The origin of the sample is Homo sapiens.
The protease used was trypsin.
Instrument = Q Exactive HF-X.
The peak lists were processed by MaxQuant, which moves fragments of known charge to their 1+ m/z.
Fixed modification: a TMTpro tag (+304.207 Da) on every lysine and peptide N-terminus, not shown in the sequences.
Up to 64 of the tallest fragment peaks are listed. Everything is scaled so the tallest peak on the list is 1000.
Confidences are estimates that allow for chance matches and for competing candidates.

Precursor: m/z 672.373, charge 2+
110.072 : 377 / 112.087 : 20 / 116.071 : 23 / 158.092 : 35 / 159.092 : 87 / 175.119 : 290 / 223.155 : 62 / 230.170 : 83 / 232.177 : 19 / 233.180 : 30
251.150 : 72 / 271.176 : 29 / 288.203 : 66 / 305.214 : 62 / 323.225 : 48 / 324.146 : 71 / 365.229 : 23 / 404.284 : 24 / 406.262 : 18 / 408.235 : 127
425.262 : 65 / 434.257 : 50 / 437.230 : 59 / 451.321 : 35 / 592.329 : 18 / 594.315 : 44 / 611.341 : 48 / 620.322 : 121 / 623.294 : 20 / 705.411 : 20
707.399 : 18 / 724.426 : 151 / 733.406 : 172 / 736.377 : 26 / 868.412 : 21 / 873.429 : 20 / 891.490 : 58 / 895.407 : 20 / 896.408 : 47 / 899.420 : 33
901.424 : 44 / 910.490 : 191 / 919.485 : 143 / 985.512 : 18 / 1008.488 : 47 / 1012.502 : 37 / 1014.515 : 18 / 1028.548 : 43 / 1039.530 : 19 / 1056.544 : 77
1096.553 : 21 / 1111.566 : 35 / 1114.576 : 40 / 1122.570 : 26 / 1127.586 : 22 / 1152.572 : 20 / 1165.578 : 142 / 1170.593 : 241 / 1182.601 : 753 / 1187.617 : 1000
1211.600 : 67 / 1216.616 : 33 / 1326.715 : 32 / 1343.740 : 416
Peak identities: y1 +R = 175.119, y2 +I = 288.203, y3 +H = 425.262, y4 +W = 611.341, y5 +L = 724.426, y7 +GE = 910.490, b1 +E = 434.257, b3 +GE = 620.322, b4 +L = 733.406, b5 +W = 919.485, b6 +H = 1056.544, y1-NH3 = 158.092, y2-NH3 = 271.176, y3-NH3 = 408.235, y4-NH3 = 594.315, y5-NH3 = 707.399, a1 = 406.262, a3 = 592.329, a4 = 705.411, a5 = 891.490, a6 = 1028.548, parent = 1343.740, int(LWH) = 437.230, immonium H = 110.072, immonium R-NH3 = 112.087, immonium W = 159.092, whole tag = 305.214
Top hit: EGELWHIR (prob. 99%)
Molecular formula: C55[13C]7H95N15[15N]2O16
Intensity explained: 46%
Backbone bonds with an ion: 6 of 7
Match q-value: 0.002
Source protein: Protein-cysteine N-palmitoyltransferase HHAT-like protein (HHATL, Q9HCP6)
Protein positions: 241-248
Taxon: Homo sapiens
Order not fixed by the main ion series: G2-E3